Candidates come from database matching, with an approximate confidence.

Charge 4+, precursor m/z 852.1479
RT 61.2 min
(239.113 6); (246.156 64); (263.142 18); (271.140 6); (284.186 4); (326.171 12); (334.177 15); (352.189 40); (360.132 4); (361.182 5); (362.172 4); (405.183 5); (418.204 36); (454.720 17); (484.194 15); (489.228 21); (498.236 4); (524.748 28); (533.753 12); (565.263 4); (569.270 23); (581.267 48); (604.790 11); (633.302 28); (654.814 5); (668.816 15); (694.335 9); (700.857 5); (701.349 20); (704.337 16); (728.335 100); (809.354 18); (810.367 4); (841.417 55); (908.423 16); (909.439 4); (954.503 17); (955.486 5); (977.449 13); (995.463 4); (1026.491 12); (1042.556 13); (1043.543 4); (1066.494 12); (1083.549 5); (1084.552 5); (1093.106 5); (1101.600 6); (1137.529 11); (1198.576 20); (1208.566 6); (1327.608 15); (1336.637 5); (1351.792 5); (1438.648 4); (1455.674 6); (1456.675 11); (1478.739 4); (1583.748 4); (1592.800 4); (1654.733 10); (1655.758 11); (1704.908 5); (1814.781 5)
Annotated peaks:
* 246.156 = y2+ +AR
* 361.182 = y3+ +D
* 418.204 = y4+ +G
* 581.267 = y5+ +Y
* 728.335 = y6+ +F
* 841.417 = y7+ +I
* 954.503 = y8+ +L
* 1083.549 = y9+ +E
* 1198.576 = y10+ +D
* 1327.608 = y11+ +E
* 1455.674 = y12+ +Q
* 1583.748 = y13+ +Q
* 1814.781 = y15+ +C[Carbamidomethyl]A
* 239.113 = b2+ +TH
* 484.194 = b4+ +NM
* 694.335 = b6+ +PL
* 809.354 = b7+ +D
* 405.183 = b7++
* 908.423 = b8+ +V
* 454.720 = b8++
* 995.463 = b9+ +S
* 498.236 = b9++
* 1066.494 = b10+ +A
* 533.753 = b10++
* 1137.529 = b11+ +A
* 569.270 = b11++
* 1208.566 = b12+ +A
* 604.790 = b12++
* 633.302 = b13++ +G
* 1336.637 = b14+ +A
* 668.816 = b14++
* 704.337 = b15++ +A
* 1438.648 = y12-NH3+
* 1026.491 = y18-H2O++
* 977.449 = b9-H2O+
* 489.228 = b9-H2O++
* 524.748 = b10-H2O++
* 271.140 = AAAG internal
* 326.171 = PLD internal
* 360.132 = C[Carbamidomethyl]AQ internal
* 1084.552 = y9+ M+1
Proposed peptide: THNMPLDVSAAAGAAALC[Carbamidomethyl]AQQEDELIFYGDAR (prob. 99%)
Calculated monoisotopic mass: 3404.5765 Da
Precursor error: -4.1 ppm
Matched intensity: 78%
Bond coverage: 25 of 31
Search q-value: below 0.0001
From protein: Type 1 encapsulin shell protein EncA (encA, Q1D6H4)
Measured neutral mass: 3404.562 Da
Order not shown by the fragments: T1-H2, N3-M4, P5-L6, A16-L17, C18-A19, A31-R32

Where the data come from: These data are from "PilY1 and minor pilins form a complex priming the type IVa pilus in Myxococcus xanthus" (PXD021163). The specimen is from Myxococcus xanthus DK 1622. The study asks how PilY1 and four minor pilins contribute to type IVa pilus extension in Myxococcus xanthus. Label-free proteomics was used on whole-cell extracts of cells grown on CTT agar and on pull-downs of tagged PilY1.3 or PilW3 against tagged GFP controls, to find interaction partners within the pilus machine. Recorded for this sample: strain: DK1622 derivative. Enzyme: trypsin. Acquisition instrument: Q Exactive.